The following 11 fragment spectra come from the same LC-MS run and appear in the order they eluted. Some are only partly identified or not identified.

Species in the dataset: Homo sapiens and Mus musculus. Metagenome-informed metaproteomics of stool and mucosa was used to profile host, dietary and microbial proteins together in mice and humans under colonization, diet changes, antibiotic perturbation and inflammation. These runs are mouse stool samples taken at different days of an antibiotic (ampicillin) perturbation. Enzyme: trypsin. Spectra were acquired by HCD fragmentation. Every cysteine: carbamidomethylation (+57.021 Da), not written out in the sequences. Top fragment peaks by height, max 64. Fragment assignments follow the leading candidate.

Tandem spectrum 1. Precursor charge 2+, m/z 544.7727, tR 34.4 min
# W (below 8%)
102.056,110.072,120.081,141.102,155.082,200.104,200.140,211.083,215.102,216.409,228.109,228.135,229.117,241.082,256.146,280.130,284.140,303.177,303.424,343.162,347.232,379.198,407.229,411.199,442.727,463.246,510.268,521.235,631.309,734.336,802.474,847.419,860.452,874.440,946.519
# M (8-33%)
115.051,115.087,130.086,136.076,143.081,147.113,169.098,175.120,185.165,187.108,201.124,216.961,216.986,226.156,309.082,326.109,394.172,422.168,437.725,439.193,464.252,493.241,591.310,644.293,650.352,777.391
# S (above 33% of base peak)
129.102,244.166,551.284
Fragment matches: b(2) at 115.051; y(1)-H2O at 129.102; y(1)-NH3 at 130.086; imm Y at 136.076; y(1) at 147.113; int(VS-H2O) at 169.098; int(VS) at 187.108; b(3)-H2O at 211.083; y(2)-H2O at 226.156; y(2) at 244.166; b(4)-NH3 at 309.082; b(4) at 326.109; y(3) at 407.229; a(5) at 411.199; b(5)-NH3 at 422.168; b(5) at 439.193; y(4) at 464.252; b(6)-NH3 at 521.235; y(5) at 551.284; y(6) at 650.352; y(8) at 860.452
Best hit: GGNN(-nh3)LVSGYPK
How sure: 0.65
Alternatives: GGN(-nh3)NLVSGYPK [0.10]
Localization is not certain.
Neutral mass: 1087.531 Da

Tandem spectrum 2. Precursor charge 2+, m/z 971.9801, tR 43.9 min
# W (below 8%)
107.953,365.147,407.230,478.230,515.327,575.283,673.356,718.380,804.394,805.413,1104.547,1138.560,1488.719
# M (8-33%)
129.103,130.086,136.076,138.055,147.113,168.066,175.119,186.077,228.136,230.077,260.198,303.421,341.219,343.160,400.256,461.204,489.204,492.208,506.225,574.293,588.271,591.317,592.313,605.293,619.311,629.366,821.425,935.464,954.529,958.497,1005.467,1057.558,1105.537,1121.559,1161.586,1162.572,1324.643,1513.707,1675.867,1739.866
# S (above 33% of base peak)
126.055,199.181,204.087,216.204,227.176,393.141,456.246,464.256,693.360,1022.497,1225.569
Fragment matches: y(1)-H2O at 129.103; y(1)-NH3 at 130.086; imm Y at 136.076; y(1) at 147.113; a(2) at 199.181; b(2) at 227.176; y(2) at 260.198; b(3) at 341.219; int(IND) at 343.160; int(NDY) at 393.141; y(4)-CH4SO at 400.256; y(3) at 407.230; b(4) at 456.246; y(4) at 464.256; int(NDYV) at 492.208; int(INDY) at 506.225; y(5)-NH3 at 575.283; a(5) at 591.317; y(5) at 592.313; b(5) at 619.311; y(6)-CH4SO at 629.366; y(6) at 693.360; b(6) at 718.380; y(7)-NH3 at 804.394; b(7) at 805.413; y(7) at 821.425; y(9) at 1225.569; y(10) at 1324.643
Best hit: LINDYVSN(hexnac)QTQGM(ox)IK
How sure: 0.55
Alternatives: LINDYVS(hexnac)NQTQGM(ox)IK [0.30]
Localization is not certain.
Neutral mass: 1941.946 Da

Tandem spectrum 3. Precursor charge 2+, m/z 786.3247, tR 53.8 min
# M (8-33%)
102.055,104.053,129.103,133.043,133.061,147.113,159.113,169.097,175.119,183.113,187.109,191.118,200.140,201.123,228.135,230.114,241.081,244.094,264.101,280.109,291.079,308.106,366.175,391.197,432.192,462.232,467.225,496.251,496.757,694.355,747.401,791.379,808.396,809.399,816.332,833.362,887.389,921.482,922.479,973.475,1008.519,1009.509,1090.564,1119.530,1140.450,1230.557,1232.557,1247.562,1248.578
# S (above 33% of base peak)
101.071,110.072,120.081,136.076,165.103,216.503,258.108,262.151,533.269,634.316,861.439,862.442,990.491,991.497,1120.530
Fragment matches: imm Q at 101.071; imm E at 102.055; imm M at 104.053; imm H at 110.072; imm F at 120.081; imm C(cam) at 133.043; y(2) at 133.061; imm Y at 136.076; y(3) at 264.101; a(2) at 280.109; b(2) at 308.106; y(5) at 432.192; b(8) at 1140.450
Best hit: FCQEFQHYPAMGG
How sure: 0.50
Neutral mass: 1570.635 Da

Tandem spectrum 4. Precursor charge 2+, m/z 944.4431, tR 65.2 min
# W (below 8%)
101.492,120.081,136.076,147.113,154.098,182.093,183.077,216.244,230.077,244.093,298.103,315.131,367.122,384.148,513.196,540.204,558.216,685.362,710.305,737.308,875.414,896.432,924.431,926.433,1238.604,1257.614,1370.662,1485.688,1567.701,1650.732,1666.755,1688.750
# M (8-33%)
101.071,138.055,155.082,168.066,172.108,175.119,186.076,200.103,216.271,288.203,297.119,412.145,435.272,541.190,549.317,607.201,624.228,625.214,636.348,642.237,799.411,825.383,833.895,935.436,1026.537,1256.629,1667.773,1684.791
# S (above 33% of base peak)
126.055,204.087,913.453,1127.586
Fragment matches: a(1) at 101.071; imm F at 120.081; imm Y at 136.076; a(2) at 172.108; y(1) at 175.119; b(2)-H2O at 182.093; b(2)-NH3 at 183.077; b(2) at 200.103; y(2) at 288.203; b(3)-H2O at 297.119; b(3)-NH3 at 298.103; b(3) at 315.131; y(3) at 435.272; y(4) at 549.317; y(5) at 636.348; y(6) at 799.411; y(7)-NH3 at 896.432; y(7) at 913.453; prec-H2O++ at 935.436; y(8) at 1026.537; y(9) at 1127.586; y(10) at 1256.629
Best hit: QADN(hexnac)ETINYSNFLR
How sure: 0.70
Alternatives: QADNET(hexnac)INYSNFLR [0.15]
Localization is not certain.
Neutral mass: 1886.872 Da

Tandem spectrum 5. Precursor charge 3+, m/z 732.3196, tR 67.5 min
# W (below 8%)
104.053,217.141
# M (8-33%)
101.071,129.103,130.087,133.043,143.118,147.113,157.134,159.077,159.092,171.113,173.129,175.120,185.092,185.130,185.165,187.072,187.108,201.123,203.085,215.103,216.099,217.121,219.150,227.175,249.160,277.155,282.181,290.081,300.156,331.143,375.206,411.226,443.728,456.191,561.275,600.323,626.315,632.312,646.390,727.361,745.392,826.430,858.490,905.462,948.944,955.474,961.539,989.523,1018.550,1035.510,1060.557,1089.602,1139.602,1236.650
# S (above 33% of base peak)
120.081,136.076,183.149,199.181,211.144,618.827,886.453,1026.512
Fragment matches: imm F at 120.081; y(1)-H2O at 129.103; y(1)-NH3 at 130.087; imm C(cam) at 133.043; y(1) at 147.113; a(2) at 187.108; b(2) at 215.103; y(8)++ at 443.728; y(8) at 886.453
Best hit: DVCGLCGNFN(deam)GNPDDDLALK
How sure: 0.45
Alternatives: DVCGLCGN(deam)FNGNPDDDLALK [0.05]; DVCGLCGNFNGN(deam)PDDDLALK [0.05]
Localization is not certain.
Neutral mass: 2193.937 Da

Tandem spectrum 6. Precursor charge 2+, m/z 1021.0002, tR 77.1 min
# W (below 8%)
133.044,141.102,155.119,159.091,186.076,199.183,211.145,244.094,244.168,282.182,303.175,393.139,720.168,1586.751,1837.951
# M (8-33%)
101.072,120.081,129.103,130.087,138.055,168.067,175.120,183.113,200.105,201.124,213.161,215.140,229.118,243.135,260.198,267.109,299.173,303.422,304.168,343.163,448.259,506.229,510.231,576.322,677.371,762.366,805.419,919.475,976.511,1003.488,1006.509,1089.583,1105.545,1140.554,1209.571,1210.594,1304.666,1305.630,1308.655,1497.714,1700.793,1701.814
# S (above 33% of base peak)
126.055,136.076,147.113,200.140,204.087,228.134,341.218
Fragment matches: imm Q at 101.072; y(1)-H2O at 129.103; y(1)-NH3 at 130.087; imm Y at 136.076; y(1) at 147.113; a(2) at 200.140; b(2) at 228.134; y(2) at 260.198; b(3) at 341.218; int(IND) at 343.163; y(4) at 448.259; int(INDY) at 506.229; y(5) at 576.322; y(6) at 677.371; y(7) at 805.419; y(8) at 919.475; y(9) at 1209.571; y(10) at 1308.655; y(12) at 1586.751; y(13) at 1700.793
Best hit: NLINDYVS(hexnac)NQTQGMIK
How sure: 0.65
Alternatives: NLINDYVSN(hexnac)QTQGMIK [0.20]
Localization is not certain.
Neutral mass: 2039.986 Da

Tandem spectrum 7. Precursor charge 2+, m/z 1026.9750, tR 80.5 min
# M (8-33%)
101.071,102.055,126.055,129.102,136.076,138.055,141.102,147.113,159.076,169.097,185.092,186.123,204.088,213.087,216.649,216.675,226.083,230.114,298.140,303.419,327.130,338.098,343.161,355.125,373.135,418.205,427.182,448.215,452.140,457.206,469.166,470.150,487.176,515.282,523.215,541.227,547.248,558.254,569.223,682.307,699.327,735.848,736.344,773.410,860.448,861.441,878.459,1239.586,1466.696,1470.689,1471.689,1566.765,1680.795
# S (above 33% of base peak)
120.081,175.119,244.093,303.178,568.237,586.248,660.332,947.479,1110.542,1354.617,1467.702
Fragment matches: imm Q at 101.071; a(1) at 102.055; imm Y at 136.076; y(1) at 175.119; b(2)-H2O at 226.083; b(2) at 244.093; y(2) at 303.178; int(ENV) at 343.161; b(3)-H2O at 355.125; b(3) at 373.135; y(3) at 418.205; int(NENV) at 457.206; b(4)-H2O at 469.166; b(4)-NH3 at 470.150; b(4) at 487.176; y(4) at 547.248; a(5) at 558.254; b(5)-H2O at 568.237; b(5)-NH3 at 569.223; b(5) at 586.248; y(5) at 660.332; b(6)-NH3 at 682.307; b(6) at 699.327; y(6) at 773.410; y(7) at 860.448; y(8) at 947.479; y(9) at 1110.542; y(10) at 1239.586; y(11) at 1354.617; y(12) at 1467.702; y(13) at 1566.765; y(14) at 1680.795
Best hit: ENENVIN(deam)EYSSILEDQR
How sure: 0.99
Mods: deamidation on N7
Chemical formula: C85H133N23O36
Monoisotopic mass: 2051.9284 Da
Backbone bonds with an ion: 15 of 16
Neutral mass: 2051.935 Da

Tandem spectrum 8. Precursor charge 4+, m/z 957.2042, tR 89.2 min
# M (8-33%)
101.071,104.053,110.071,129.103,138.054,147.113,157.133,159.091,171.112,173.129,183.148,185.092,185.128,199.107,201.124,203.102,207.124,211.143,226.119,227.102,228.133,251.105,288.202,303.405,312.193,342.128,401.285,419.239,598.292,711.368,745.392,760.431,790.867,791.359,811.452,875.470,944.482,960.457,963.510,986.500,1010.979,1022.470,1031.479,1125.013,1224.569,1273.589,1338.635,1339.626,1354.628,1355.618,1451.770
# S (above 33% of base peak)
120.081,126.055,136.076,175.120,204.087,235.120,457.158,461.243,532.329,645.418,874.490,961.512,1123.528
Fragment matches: imm Q at 101.071; imm M at 104.053; imm H at 110.071; imm F at 120.081; imm Y at 136.076; a(2) at 157.133; int(TP-CO) at 171.112; int(SL-CO) at 173.129; y(1) at 175.120; int(IP-CO) at 183.148; b(2) at 185.128; int(TP) at 199.107; int(SL) at 201.124; int(PH-CO) at 207.124; int(IP) at 211.143; int(PQ) at 226.119; int(PE) at 227.102; int(LN) at 228.133; int(PH) at 235.120; int(YS) at 251.105; y(2) at 288.202; int(PED) at 342.128; y(3) at 401.285; b(4) at 419.239; int(PEDD) at 457.158; y(4) at 532.329; y(5) at 645.418; y(6) at 760.431; y(13)++ at 790.867; y(7) at 874.490; y(8)-NH3 at 944.482; b(15)++ at 960.457; y(8) at 961.512; b(16)++ at 1010.979; y(17)++ at 1022.470; b(18)++ at 1123.528; y(11) at 1354.628
Best hit: AIPHPDFN(hexnac)MSLLNEHTPQPEDDYSNDLMLLR
How sure: 0.50
Alternatives: AIPHPDFNMSLLN(hexnac)EHTPQPEDDYSNDLMLLR [0.30]; AIPHPDFNMS(hexnac)LLNEHTPQPEDDYSNDLMLLR [0.10]
Localization is not certain.
Neutral mass: 3824.788 Da

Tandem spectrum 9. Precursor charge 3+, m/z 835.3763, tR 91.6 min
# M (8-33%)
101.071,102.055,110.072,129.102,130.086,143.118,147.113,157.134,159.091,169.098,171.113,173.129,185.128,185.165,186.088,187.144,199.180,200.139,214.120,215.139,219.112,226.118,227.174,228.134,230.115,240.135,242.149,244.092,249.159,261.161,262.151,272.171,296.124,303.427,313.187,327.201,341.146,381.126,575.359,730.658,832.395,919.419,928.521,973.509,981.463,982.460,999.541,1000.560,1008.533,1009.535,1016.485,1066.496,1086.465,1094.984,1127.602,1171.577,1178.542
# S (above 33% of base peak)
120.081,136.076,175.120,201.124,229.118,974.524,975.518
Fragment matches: imm Q at 101.071; imm E at 102.055; imm F at 120.081; y(1)-H2O at 129.102; y(1)-NH3 at 130.086; y(1) at 147.113; imm W at 159.091; a(2) at 201.124; b(2) at 229.118; int(PQD) at 341.146; y(7) at 832.395; y(8) at 919.419; y(9) at 1066.496; y(18)-NH3++ at 1086.465; y(18)++ at 1094.984
Best hit: DLSPQDQFNLIEFSGEANQWK + a calcium ion in place of two protons (+37.947 Da) (site open)
How sure: 0.40
Neutral mass: 2503.107 Da

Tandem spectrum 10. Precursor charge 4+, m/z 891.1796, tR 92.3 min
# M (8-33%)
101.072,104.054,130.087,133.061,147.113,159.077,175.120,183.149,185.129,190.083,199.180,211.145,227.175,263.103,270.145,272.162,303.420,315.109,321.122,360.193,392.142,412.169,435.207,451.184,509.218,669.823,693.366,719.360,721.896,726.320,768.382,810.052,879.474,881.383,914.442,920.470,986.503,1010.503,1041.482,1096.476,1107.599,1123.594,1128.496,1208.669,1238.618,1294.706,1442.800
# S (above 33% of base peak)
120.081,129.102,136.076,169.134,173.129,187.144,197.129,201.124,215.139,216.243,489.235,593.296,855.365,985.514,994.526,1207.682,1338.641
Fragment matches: imm Q at 101.072; y(1)-H2O at 129.102; y(1)-NH3 at 130.087; imm Y at 136.076; y(1) at 147.113; b(3) at 315.109; int(PVY) at 360.193; b(4) at 412.169; y(3) at 435.207; int(PVYE) at 489.235; b(5) at 509.218; y(11)++ at 669.823; b(7) at 719.360; y(5) at 726.320; y(6) at 855.365; y(8) at 1041.482; y(9) at 1128.496; y(11) at 1338.641
Best hit: CGPPPPIDN(deam)GDITSLSLPVYEPLSSVEYQCQK
How sure: 0.55
Alternatives: CGPPPPIDNGDITSLSLPVYEPLSSVEYQCQK via the M+1 peak [0.30]
The extra dalton could be deamidation or an isotope peak.
Neutral mass: 3560.689 Da

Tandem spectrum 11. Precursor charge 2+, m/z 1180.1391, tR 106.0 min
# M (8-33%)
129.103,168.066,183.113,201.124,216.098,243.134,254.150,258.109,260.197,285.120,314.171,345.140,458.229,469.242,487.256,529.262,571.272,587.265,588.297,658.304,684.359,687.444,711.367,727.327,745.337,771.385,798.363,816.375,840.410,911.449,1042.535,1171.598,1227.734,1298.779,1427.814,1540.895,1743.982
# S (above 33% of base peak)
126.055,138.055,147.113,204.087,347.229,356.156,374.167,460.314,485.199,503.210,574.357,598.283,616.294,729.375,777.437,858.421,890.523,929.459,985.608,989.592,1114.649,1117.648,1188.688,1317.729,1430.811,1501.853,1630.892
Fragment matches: y(1)-H2O at 129.103; y(1) at 147.113; b(2)-H2O at 183.113; b(2) at 201.124; int(ASG) at 216.098; int(EL) at 243.134; b(3)-H2O at 254.150; int(GAE) at 258.109; y(2) at 260.197; int(AEL) at 314.171; int(SGAE) at 345.140; y(3) at 347.229; y(4) at 460.314; b(6)-H2O at 469.242; b(6) at 487.256; a(7) at 588.297; b(7)-H2O at 598.283; b(7) at 616.294; b(8)-H2O at 711.367; b(8) at 729.375; y(5) at 777.437; b(9)-H2O at 840.410; b(9) at 858.421; y(6) at 890.523; b(10)-H2O at 911.449; b(10) at 929.459; y(7) at 989.592; b(11) at 1042.535; y(8) at 1117.648; y(9) at 1188.688; y(10) at 1317.729; y(11) at 1430.811; y(12) at 1501.853; y(13) at 1630.892; y(14) at 1743.982
Best hit: ISASGAELEALEAQVLN(hexnac)LSLK
How sure: 0.85
Mods: an N-acetylhexosamine on N17
Chemical formula: C102H175N25O38
Monoisotopic mass: 2358.2530 Da
Backbone bonds with an ion: 16 of 20
Neutral mass: 2358.264 Da